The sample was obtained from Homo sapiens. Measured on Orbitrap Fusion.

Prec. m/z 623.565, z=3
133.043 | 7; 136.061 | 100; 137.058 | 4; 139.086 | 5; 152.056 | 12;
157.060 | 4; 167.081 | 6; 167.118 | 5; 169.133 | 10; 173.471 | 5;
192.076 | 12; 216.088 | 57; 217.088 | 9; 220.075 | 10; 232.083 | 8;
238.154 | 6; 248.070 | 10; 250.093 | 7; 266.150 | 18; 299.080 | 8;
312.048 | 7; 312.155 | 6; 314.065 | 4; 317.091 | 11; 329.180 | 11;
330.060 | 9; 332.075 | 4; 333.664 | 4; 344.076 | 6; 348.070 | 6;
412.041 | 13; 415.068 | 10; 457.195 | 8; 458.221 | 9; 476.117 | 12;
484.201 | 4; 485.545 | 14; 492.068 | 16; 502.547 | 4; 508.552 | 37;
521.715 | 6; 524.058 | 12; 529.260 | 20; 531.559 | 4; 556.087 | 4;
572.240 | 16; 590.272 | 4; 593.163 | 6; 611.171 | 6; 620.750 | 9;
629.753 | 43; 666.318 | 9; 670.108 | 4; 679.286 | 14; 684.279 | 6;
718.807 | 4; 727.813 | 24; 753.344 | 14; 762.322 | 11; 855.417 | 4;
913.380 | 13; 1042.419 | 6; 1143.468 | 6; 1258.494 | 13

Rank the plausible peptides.
1. C(+57.02)SS(+79.97)PVDTEC(+57.02)SHAEGSR(+10.01), 0.98

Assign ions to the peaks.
{"133.043": "a1", "167.118": "y1-H2O", "220.075": "a2", "248.070": "b2", "312.155": "y3-NH3", "317.091": "b3-H3PO4", "329.180": "y3", "333.664": "y6++", "415.068": "b3", "457.195": "y8++", "458.221": "y4", "485.545": "y13+++", "521.715": "y9++", "529.260": "y5", "572.240": "y10++", "620.750": "y11-H2O++", "629.753": "y11++", "666.318": "y6", "679.286": "y12++", "718.807": "y13-H2O++", "727.813": "y13++", "753.344": "y7", "762.322": "y14-H3PO4++", "913.380": "y8", "1042.419": "y9", "1143.468": "y10", "1258.494": "y11"}